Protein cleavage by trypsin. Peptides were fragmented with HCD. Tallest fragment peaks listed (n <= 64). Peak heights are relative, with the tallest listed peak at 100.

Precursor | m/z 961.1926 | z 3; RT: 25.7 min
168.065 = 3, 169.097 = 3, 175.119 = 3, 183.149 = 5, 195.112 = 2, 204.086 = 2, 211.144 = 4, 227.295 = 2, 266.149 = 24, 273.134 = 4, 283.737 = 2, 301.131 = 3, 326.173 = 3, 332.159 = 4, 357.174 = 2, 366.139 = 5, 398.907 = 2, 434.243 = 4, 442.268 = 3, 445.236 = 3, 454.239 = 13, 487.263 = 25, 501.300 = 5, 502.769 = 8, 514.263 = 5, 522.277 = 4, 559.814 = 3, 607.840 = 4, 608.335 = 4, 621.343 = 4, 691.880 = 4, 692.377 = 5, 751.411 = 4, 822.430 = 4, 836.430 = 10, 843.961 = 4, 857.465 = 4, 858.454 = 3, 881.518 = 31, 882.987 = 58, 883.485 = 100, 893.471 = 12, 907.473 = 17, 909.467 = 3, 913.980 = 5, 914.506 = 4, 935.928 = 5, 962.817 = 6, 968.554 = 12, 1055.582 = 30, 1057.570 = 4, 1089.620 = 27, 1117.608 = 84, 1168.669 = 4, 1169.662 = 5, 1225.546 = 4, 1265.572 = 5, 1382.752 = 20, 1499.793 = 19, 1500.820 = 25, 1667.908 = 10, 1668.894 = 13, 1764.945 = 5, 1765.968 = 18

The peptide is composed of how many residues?
A total of 27 residues.

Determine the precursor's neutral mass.
The neutral mass is 2880.556 Da, from (m/z − 1.00728) × 3.

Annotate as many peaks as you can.
internal-AP = 169.097 | y1 = 175.119 | internal-PL-CO = 183.149 | internal-PP = 195.112 | internal-PL = 211.144 | internal-PPA = 266.149 | internal-PAY = 332.159 | b8-H2O++ = 445.236 | b8++ = 454.239 | y4 = 487.263 | b9++ = 502.769 | b4 = 522.277 | b11++ = 607.840 | b5 = 621.343 | b13++ = 691.880 | b13++ isotope = 692.377 | b7 = 836.430 | b16++ = 857.465 | y8 = 881.518 | y17++ = 882.987 | y17++ isotope = 883.485 | b8 = 907.473 | y9 = 968.554 | y10 = 1055.582 | a10 = 1089.620 | b10 = 1117.608 | y11 = 1168.669 | y11 isotope = 1169.662 | b13 = 1382.752 | y16 = 1667.908 | y17 = 1764.945

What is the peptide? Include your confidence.
RHVEVSQAPLPPAPAYLSSPLALPSQR, 0.99

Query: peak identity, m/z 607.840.
The ion at m/z 607.840 is b11++, corresponding to the first 11 residues (RHVEVSQAPLP), charge 2+.

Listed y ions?
y1, y4, y8, y9, y10, y11, y16 and y17.

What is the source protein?
NF-kappa-B essential modulator (IKBKG, Q9Y6K9), residues 359 to 385.

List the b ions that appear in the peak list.
b4, b5, b7, b8, b9, b10, b11, b13 and b16.